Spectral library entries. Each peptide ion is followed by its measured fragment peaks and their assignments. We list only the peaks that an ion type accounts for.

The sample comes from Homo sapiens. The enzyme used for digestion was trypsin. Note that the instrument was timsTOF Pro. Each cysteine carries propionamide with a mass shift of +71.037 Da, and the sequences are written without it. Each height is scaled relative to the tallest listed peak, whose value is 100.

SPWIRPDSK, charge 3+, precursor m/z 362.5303
349.1678;10.7 "y3"
358.2085;8.0 "y6++"
369.1879;23.9 "internal RPD"
371.1729;7.5 "b3"
428.2105;10.1 "y4-H2O"
442.2437;8.3 "y7-H2O++"
446.2234;15.9 "y4"
456.2715;41.9 "internal WIR"
466.2422;7.4 "b4-H2O"
482.2725;35.9 "internal IRPD"
585.3006;41.3 "y5-NH3"
602.3303;16.9 "y5"
697.3915;10.1 "y6-H2O"
715.4102;100.0 "y6"
883.4772;11.2 "y7-H2O"
901.4976;30.7 "y7"
How sure: firm, 98%

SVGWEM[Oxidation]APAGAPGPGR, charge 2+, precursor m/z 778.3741
244.1104;6.6 "internal GW"
329.1956;6.2 "y3"
386.2159;6.6 "y4"
412.2029;7.0 "b4-H2O"
483.2677;100.0 "y5"
554.3118;11.8 "y6"
559.2505;11.5 "b5"
611.3282;22.9 "y7"
682.3660;11.4 "y8"
685.3225;32.7 "y14++"
706.2847;14.0 "b6"
746.3743;9.4 "precursor-CH4SO++"
759.3162;15.1 "b7-H2O"
769.8671;10.4 "precursor-NH3++"
850.4559;17.1 "y10"
997.4818;18.2 "y11"
1073.4691;15.3 "b11"
1126.5280;25.4 "y12"
How sure: firm, 99%

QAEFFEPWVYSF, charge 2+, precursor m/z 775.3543
251.1048;31.0 "internal YS"
253.1198;42.9 "y2"
256.1480;11.5 "internal PW-CO"
277.1184;13.6 "internal EF"
284.1419;29.6 "internal PW"
329.1484;10.0 "b3"
383.2069;31.4 "internal PWV"
395.1723;9.8 "internal EPW-H2O"
398.1706;12.6 "y3-H2O"
413.1833;9.9 "internal EPW"
416.1815;25.2 "y3"
424.1895;15.5 "internal EFF"
458.2018;16.4 "b4-H2O"
459.1908;14.7 "b4-NH3"
476.2154;18.4 "b4"
495.2290;15.8 "internal AEFF"
512.2515;9.5 "internal EPWV"
546.2770;22.2 "internal PWVY"
606.2548;32.4 "b5-NH3"
623.2871;15.5 "b5"
633.3057;14.1 "internal PWVYS"
734.3149;49.5 "b6-H2O"
735.3038;25.9 "b6-NH3"
752.3236;100.0 "b6"
798.3871;50.8 "y6"
831.3667;8.7 "b7-H2O"
849.3831;22.4 "b7"
1017.4435;8.3 "b8-H2O"
1018.4487;14.0 "b8-NH3"
1035.4547;59.3 "b8"
1117.5194;16.7 "b9-NH3"
1134.5282;56.6 "b9"
How sure: firm, 99%

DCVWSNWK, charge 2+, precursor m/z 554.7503
262.0866;11.9 "a2"
274.1186;3.7 "internal WS"
290.0797;5.4 "b2"
333.1920;15.1 "y2"
352.1610;3.1 "y5-NH3++"
371.1430;5.2 "b3-H2O"
388.1614;4.3 "internal WSN"
430.2109;10.7 "y3-NH3"
447.2390;15.2 "y3"
516.2516;4.5 "y4-H2O"
517.2371;2.9 "y4-NH3"
534.2711;52.3 "y4"
574.2425;4.0 "internal WSNW"
575.2298;6.5 "b4"
703.3246;12.2 "y5-NH3"
720.3455;100.0 "y5"
819.4133;52.7 "y6"
How sure: firm, 99%